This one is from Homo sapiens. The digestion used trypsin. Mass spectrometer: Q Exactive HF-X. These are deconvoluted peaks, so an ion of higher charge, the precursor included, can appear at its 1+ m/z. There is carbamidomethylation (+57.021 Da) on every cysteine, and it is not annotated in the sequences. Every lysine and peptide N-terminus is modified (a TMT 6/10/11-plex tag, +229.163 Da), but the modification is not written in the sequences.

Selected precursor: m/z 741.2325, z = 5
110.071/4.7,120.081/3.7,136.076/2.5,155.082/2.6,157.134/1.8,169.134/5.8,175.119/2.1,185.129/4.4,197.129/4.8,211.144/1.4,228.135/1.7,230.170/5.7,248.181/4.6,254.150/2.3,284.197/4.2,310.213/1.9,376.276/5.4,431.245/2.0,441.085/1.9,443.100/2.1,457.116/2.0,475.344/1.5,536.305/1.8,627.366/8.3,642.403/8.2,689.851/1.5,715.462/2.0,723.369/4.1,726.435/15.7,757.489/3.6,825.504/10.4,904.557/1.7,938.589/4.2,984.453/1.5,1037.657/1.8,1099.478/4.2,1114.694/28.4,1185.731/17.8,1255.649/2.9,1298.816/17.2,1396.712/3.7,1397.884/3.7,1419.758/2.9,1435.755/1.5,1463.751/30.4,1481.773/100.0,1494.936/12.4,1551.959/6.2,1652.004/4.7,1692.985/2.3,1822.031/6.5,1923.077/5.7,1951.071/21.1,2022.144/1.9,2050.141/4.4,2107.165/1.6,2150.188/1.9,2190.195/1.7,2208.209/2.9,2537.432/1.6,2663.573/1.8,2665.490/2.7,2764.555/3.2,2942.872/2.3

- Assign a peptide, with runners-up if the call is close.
  SGGPVVVLVQLEREEEVTGPVIAPLFPQKR - very high, 99%

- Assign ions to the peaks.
  immonium F	120.081
int GP	155.082
int IA-CO	157.134
int PV-CO	169.134
y1+	175.119
int IA	185.129
int PV	197.129
int PL	211.144
int VQ	228.135
tag ion	230.170
int GPV	254.150
int VIA	284.197
int PVI	310.213
b3+	431.245
b5+	627.366
b6+	726.435
y4+	757.489
b7+	825.504
y5+	904.557
b8+	938.589
b9+	1037.657
y7+	1114.694
y8+	1185.731
y9+	1298.816
y10+	1397.884
y11+	1494.936
y12+	1551.959
b14+	1692.985
b15+	1822.031
a16+	1923.077
b16+	1951.071
a17+	2022.144
b17+	2050.141
b19-H2O+	2190.195
b19+	2208.209
y20+	2537.432
y21+	2665.490
y22+	2764.555

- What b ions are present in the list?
  b3, b5, b6, b7, b8, b9, b14, b15, b16, b17 and b19.

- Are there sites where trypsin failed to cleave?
  The number of missed sites is 2: after R13 and K29.

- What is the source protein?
  U5 small nuclear ribonucleoprotein 200 kDa helicase (SNRNP200, O75643), residues 2031 to 2060.

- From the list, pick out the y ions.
  y1, y4, y5, y7, y8, y9, y10, y11, y12, y20, y21 and y22.